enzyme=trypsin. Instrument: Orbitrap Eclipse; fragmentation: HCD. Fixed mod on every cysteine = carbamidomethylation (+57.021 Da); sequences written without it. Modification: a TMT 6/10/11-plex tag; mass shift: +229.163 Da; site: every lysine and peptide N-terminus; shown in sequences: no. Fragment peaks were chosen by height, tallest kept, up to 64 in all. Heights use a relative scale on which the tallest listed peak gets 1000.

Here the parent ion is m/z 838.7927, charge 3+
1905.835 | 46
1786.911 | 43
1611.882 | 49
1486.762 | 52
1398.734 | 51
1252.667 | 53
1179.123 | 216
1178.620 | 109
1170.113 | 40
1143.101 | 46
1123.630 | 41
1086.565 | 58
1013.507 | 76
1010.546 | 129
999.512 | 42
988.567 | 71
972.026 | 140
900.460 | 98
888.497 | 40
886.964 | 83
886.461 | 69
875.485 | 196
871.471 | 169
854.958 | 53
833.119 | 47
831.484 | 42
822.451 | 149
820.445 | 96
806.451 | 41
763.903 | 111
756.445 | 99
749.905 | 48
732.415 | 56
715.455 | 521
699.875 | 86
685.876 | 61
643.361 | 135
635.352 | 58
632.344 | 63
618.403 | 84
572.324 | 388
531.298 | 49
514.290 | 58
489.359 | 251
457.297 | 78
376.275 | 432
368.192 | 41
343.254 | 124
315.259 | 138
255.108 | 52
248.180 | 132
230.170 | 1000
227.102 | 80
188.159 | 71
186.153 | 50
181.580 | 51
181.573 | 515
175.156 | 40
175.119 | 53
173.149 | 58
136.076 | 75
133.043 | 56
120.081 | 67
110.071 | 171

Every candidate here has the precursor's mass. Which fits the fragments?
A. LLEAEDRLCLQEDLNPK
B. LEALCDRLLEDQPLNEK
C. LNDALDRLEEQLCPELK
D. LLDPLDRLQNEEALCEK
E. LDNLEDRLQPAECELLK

C. Totals of matched b and y ions: 3 for A, 3 for B, 23 for C, 3 for D and 7 for E.

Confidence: 99%
Assigned peaks:
m/z 133.043: immonium C(cam)
m/z 227.102: int PE
m/z 230.170: intact tag
m/z 315.259: a1
m/z 343.254: b1
m/z 376.275: y1
m/z 457.297: b2
m/z 489.359: y2
m/z 514.290: b7^2
m/z 572.324: b3
m/z 618.403: y3
m/z 635.352: b9^2
m/z 643.361: b4
m/z 699.875: b10^2
m/z 715.455: y4
m/z 756.445: b5
m/z 763.903: b11^2
m/z 820.445: b12^2
m/z 822.451: y11^2
m/z 833.119: precursor-NH3^3
m/z 871.471: b6
m/z 875.485: y5
m/z 900.460: b13^2
m/z 972.026: y14^2
m/z 988.567: y6
m/z 1010.546: b7-NH3
m/z 1013.507: b15^2
m/z 1086.565: y16^2
m/z 1123.630: b8-NH3
m/z 1252.667: b9-NH3
m/z 1398.734: b10